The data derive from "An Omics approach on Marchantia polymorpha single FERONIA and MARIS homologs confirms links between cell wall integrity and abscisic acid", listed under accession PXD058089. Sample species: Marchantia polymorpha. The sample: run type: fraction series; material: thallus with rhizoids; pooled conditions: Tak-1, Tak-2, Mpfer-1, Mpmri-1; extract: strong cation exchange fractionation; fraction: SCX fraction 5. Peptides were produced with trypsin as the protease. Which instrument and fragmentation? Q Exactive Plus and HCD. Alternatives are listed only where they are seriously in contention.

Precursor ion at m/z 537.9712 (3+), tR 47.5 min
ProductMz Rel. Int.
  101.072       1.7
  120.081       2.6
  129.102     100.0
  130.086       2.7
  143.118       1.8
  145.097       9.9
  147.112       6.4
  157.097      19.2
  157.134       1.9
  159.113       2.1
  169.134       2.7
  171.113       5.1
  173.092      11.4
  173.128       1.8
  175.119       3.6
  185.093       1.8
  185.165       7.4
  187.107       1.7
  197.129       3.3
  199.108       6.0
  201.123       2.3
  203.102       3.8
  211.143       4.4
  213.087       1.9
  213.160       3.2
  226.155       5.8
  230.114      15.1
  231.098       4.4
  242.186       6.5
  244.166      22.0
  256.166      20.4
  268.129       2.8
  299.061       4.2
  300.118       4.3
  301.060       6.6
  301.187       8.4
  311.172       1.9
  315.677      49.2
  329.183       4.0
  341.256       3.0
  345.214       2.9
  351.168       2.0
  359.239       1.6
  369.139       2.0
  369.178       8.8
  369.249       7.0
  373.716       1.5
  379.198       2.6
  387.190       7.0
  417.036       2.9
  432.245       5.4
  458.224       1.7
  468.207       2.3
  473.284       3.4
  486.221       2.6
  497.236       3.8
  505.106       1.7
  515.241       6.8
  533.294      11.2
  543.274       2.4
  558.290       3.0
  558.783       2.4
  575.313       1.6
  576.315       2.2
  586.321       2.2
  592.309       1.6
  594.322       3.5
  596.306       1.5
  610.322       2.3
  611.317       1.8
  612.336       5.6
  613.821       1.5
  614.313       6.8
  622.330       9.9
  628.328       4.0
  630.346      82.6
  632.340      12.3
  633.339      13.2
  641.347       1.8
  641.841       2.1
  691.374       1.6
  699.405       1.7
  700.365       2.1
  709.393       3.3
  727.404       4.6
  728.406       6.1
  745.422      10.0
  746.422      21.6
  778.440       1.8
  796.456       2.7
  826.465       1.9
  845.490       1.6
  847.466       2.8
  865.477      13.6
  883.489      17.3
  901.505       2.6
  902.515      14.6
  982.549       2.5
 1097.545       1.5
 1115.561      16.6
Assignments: y1 +K at 147.112, y2 +P at 244.166, y3 +T at 345.214, y4 +S at 432.245, y5 +T at 533.294, y6 +P at 630.346, y6++ at 315.677, y11 at 1115.561, y12++ +K at 622.330, y14++ +VI at 728.406, b2 +GV at 157.097, b3 +V at 256.166, b4 +I at 369.249, b8 at 796.456, b9 +S at 883.489, b10 +V at 982.549, y1-NH3 at 130.086, y2-H2O at 226.155, y6-H2O at 612.336, y11-H2O at 1097.545, y12-NH3++ at 613.821, b8-H2O at 778.440, b9-H2O at 865.477, a2 at 129.102, a4 at 341.256, int(SV-CO) at 159.113, int(VP-CO) at 169.134, int(PT-CO) at 171.113, int(PD-CO) at 185.093, int(VI-CO) at 185.165, int(SV) at 187.107, int(VP) at 197.129, int(PT) at 199.108, int(PD) at 213.087, int(VI) at 213.160, int(IK) at 242.186, int(PDS) at 300.118, int(PTST) at 387.190, int(PDSSV) at 486.221
Call: GVVIKPDSSVPTSTPK
Posterior probability: 99%
PTMs: none | Bond coverage: 12 of 15 | Neutral mass: 1610.892 Da | Residues whose order the peaks leave open: G1-V2, P6-S8